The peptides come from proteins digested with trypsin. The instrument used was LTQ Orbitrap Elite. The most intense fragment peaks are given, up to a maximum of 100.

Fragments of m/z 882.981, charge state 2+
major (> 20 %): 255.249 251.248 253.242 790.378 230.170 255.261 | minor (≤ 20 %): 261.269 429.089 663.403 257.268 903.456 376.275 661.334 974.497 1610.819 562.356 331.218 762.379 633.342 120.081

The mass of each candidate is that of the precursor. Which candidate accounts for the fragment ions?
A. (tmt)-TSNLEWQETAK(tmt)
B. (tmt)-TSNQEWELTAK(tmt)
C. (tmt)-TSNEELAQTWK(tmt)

Answer: C
Matched ions (b and y): 2 for A, 2 for B and 8 for C.

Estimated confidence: near certain, 99%
Ions assigned: 230.170 [tag ion], 331.218 [b1], 376.275 [y1], 562.356 [y2], 633.342 [a4], 661.334 [b4], 663.403 [y3], 762.379 [a5], 790.378 [b5], 903.456 [b6], 974.497 [b7]